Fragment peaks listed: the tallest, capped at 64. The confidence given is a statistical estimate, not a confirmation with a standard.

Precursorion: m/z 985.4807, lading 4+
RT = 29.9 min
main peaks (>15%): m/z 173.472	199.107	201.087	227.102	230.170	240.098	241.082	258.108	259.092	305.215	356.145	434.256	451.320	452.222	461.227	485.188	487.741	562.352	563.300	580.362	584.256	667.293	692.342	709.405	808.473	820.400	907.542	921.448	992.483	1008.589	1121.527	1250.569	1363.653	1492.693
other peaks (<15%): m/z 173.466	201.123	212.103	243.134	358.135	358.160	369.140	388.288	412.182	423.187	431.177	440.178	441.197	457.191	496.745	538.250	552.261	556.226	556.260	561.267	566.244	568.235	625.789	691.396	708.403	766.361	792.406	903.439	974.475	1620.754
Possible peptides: {"(itraq8)-EEEQTAEELEQEQDNVAAPEEEVTVVEEK(itraq8)": 0.99}
Elemental formula: C151[13C]14H264N40[15N]2O68
Calculated monoisotopic mass: 3937.8901 Da
Precursor mass error: +0.9 ppm
Protein match: RNA polymerase II degradation factor 1 (DEF1, P35732)
Protein positions: 334-362
Observed mass: 3937.894 Da
Residues the ladder does not order: E12-V23
Peak identities: y4 = 808.473, y3 = 709.405, b8 = 1250.569, y1 = 451.320, b4 = 820.400, y2 = 580.362, int PEEE = 485.188, b5 = 921.448, int PEE = 356.145, b6 = 992.483, b7 = 1121.527, int PE = 227.102, b3 = 692.342, b10 = 1492.693, b9 = 1363.653, y6 = 1008.589, int EE-H2O = 241.082, int EE = 259.092, int PEEEV = 584.256, y5 = 907.542, b2 = 563.300, b1 = 434.256, int EQ-H2O = 240.098, int PE-CO = 199.107, whole tag = 305.215, int EQ = 258.108, y2-H2O = 562.352, int AE = 201.087, b6-H2O = 974.475, b5-H2O = 903.439, b11 = 1620.754, a4 = 792.406, int VT = 201.123, int EL = 243.134, int TAEE = 431.177, y3-H2O = 691.396, int EEV = 358.160, int QDN = 358.135

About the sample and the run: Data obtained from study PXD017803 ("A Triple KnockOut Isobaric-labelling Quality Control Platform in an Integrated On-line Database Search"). Origin (species): Saccharomyces cerevisiae. The study presents a quality control platform for isobaric-tag (TMTpro) quantification built on a Triple Knock-Out yeast digest standard, in which knockout channels reveal ratio compression from ion interference. Labelled standard digests are acquired with different acquisition methods to compare interference and instrument performance. Yeast digests labelled with TMTpro following the SL-TMT protocol; analysed on Orbitrap Fusion/Fusion Lumos by real-time search SPS-MS3 or high-resolution MS2. Enzyme: trypsin. Fragmentation = HCD.